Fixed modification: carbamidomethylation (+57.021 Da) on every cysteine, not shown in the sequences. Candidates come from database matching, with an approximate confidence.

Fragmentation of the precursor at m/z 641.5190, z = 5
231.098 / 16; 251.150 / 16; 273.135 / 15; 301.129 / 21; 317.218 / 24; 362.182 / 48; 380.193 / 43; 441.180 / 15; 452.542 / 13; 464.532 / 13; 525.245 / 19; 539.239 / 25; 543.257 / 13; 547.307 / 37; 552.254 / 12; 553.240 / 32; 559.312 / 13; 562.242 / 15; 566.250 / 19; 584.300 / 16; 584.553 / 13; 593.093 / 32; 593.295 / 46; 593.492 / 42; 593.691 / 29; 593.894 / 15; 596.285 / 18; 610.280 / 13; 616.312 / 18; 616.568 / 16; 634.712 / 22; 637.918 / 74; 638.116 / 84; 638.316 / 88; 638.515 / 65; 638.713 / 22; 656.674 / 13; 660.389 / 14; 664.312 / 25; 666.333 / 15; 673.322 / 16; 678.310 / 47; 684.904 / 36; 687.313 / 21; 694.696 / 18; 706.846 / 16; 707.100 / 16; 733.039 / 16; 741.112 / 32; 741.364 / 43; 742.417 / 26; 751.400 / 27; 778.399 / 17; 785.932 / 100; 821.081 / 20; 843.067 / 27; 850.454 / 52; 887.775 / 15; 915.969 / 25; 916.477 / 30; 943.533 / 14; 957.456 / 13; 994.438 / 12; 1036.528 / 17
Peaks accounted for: y3 at 317.218 | y5 at 547.307 | y6 at 660.389 | y8 at 943.533 | y12(2+) at 684.904 | y13(2+) at 742.417 | y14(2+) at 785.932 | y15(2+) at 850.454 | y16(2+) at 915.969 | y17(3+) at 656.674 | y20(3+) at 778.399 | y22(3+) at 821.081 | y24(3+) at 887.775 | y26(5+) at 593.093 | b3 at 380.193 | b4 at 543.257 | b10(2+) at 562.242 | b12(2+) at 687.313 | b3-H2O at 362.182 | b4-H2O at 525.245 | b5-H2O at 596.285 | b10-H2O(2+) at 553.240 | b12-H2O(2+) at 678.310 | b18-H2O(2+) at 994.438 | p-H2O(5+) at 637.918 | p-NH3(5+) at 638.116 | internal TE at 231.098 | internal IH at 251.150 | internal HY-CO at 273.135 | internal HY at 301.129 | y26(5+) 13C at 593.295 | y26(5+) 13C2 at 593.492 | y26(5+) 13C3 at 593.691 | p-NH3(5+) 13C at 638.316 | p-NH3(5+) 13C2 at 638.515 | p-NH3(5+) 13C3 at 638.713 | y16(2+) 13C at 916.477
Candidate sequences:
- EIHYAEGAHDLHMESDAVRVPWLTEVAK (confidence 0.99)
Modified residues: none; Elemental formula: C142H215N39O44S; Monoisotopic mass: 3202.5506 Da; Error: +2.5 ppm; Cleavages seen: 16 of 27; From protein: Lysophospholipase L2 (CCNA_01808, A0A0H3C897); Taxon: Caulobacter vibrioides; Observed mass: 3202.559 Da

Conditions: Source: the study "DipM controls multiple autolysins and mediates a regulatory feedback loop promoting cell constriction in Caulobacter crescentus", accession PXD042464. Sample from Caulobacter vibrioides. Peptides were produced with trypsin as the protease. The fragmentation method was HCD, and the measurements were made on Q Exactive Plus.